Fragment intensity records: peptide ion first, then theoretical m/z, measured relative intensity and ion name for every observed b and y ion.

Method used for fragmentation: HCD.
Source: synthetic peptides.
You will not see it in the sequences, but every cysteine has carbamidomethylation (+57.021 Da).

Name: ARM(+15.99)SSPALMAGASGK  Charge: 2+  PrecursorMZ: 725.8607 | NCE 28
147.11	312 y1
204.13	687 y2
228.15	62 b2
291.17	999 y3
362.20	250 y4
415.71	250 b8++
419.22	624 y5
481.23	219 b9++
490.26	656 y6
516.75	94 b10++
545.26	437 b11++
549.24	219 b5
580.78	94 b12++
621.30	468 y7
734.39	94 y8
830.42	437 b8
902.48	437 y10
961.46	406 b9
1032.50	437 b10
1076.54	94 y12
1089.52	125 b11
1160.56	468 b12
1247.59	281 b13
1304.61	219 b14

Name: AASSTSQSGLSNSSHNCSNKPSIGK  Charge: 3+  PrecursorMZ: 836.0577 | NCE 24
143.08	235 b2
230.11	176 b3
317.15	59 b4
418.19	118 b5
501.30	118 y5
633.28	59 b7
708.34	59 y13++
720.32	118 b8
765.36	118 y14++
808.88	353 y15++
865.42	118 y16++
893.93	705 y17++
937.44	999 y18++
1001.47	411 y19++
1044.99	999 y20++
1095.51	529 y21++
1139.03	294 y22++
1182.55	470 y23++

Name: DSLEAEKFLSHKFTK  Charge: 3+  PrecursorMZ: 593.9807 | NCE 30
147.11	714 y1
203.07	357 b2
248.16	214 y2
316.15	71 b3
395.23	143 y3
523.32	71 y4
568.33	143 y9++
632.86	214 y10++
668.37	714 y11++
732.90	999 y12++
747.41	214 y6
789.44	500 y13++
817.41	71 b14++
860.50	71 y7
1007.57	71 y8

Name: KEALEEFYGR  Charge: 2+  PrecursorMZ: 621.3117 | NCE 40
175.12	390 y1
232.14	187 y2
258.14	156 b2
329.18	109 b3
395.20	187 y3
442.27	31 b4
542.27	515 y4
671.31	562 y5
800.36	593 y6
913.44	453 y7
984.48	999 y8
1113.52	655 y9

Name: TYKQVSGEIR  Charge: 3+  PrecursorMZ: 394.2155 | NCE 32
175.12	400 y1
237.64	10 y4++
261.14	20 b4++
265.12	80 b2
281.15	20 y5++
288.20	849 y2
393.21	70 b3
394.72	10 y7++
417.25	130 y3
458.76	100 y8++
474.27	899 y4
521.27	320 b4
561.30	999 y5
620.34	40 b5
660.37	320 y6
788.43	330 y7

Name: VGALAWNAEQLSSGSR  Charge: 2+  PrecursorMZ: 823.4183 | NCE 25
157.10	50 b2
175.12	33 y1
228.13	350 b3
319.17	100 y3
341.22	200 b4
406.20	183 y4
412.26	366 b5
493.24	383 y5
598.33	233 b6
606.32	233 y6
617.79	83 y11++
653.31	67 y12++
709.85	100 y13++
712.38	83 b7
734.38	250 y7
745.37	50 y14++
773.88	33 y15++
783.41	83 b8
863.42	433 y8
912.46	50 b9
934.46	516 y9
1040.52	50 b10
1048.50	899 y10
1153.60	83 b11
1234.58	999 y11
1240.63	17 b12
1305.62	549 y12
1418.70	33 y13

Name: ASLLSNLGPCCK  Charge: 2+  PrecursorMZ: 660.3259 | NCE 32
147.11	60 y1
159.08	80 b2
272.16	240 b3
307.14	200 y2
385.24	40 b4
467.17	70 y3
524.75	20 y9++
564.23	480 y4
586.32	20 b6
621.25	999 y5
699.40	50 b7
734.33	310 y6
848.38	240 y7
935.41	999 y8
1048.49	330 y9
1161.58	40 y10

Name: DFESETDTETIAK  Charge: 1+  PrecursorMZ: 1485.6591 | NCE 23
432.28	463 y4
561.32	200 y5
662.37	999 y6
925.34	294 b8
1054.38	400 b9
1094.52	221 y10
1155.43	400 b10
1268.52	389 b11
1339.55	400 b12
1370.63	558 y12

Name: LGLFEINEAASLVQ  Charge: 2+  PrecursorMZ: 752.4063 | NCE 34
147.08	999 y1
171.11	20 b2
246.14	420 y2
284.20	70 b3
359.23	10 y3
431.27	30 b4
560.31	140 b5
673.39	100 b6
787.43	30 b7
916.48	100 b8
944.50	20 y9
987.51	80 b9
1058.55	50 b10
1145.58	30 b11

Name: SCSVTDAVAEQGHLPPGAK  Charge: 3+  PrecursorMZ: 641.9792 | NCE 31
147.11	119 y1
248.07	423 b2
275.17	51 y3
335.10	135 b3
372.22	135 y4
469.28	999 y5
552.79	169 y11++
582.36	135 y6
602.33	135 y12++
637.85	119 y13++
695.36	135 y14++
745.88	423 y15++
776.44	152 y8
795.42	119 y16++
838.93	237 y17++
904.50	102 y9
1033.54	152 y10
1104.58	288 y11
1203.65	68 y12

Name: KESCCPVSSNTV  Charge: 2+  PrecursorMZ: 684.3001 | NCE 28
118.09	40 y1
219.13	450 y2
258.14	40 b2
333.18	80 y3
345.18	40 b3
381.65	20 b6++
420.21	50 y4
431.18	50 b7++
474.70	100 b8++
505.21	110 b4
507.24	150 y5
518.22	10 b9++
575.24	80 b10++
606.31	10 y6
625.76	999 b11++
665.24	480 b5
703.36	270 y7
762.29	30 b6
861.36	879 b7
863.39	30 y8
948.39	330 b8
1035.42	210 b9
1149.47	280 b10
1250.51	30 b11

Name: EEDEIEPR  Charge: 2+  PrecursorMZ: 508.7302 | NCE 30
175.12	80 y1
257.65	10 y4++
259.09	60 b2
272.17	999 y2
374.12	20 b3
401.21	490 y3
503.16	30 b4
514.30	509 y4
643.34	210 y5
758.37	529 y6
887.41	40 y7

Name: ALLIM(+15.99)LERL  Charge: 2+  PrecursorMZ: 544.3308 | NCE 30
132.10	50 y1
185.13	829 b2
288.20	130 y2
298.21	509 b3
339.19	100 y5++
395.73	290 y6++
411.30	50 b4
417.25	210 y3
452.27	260 y7++
478.78	40 b8++
530.33	490 y4
558.33	40 b5
671.42	20 b6
677.37	999 y5
790.45	819 y6
800.46	60 b7
903.53	549 y7
956.56	10 b8

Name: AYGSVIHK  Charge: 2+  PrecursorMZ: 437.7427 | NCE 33
147.11	160 y1
235.11	150 b2
284.17	559 y2
292.13	40 b3
320.69	30 y6++
379.16	20 b4
397.26	150 y3
402.22	100 y7++
496.32	50 y4
583.36	120 y5
640.38	999 y6
803.44	130 y7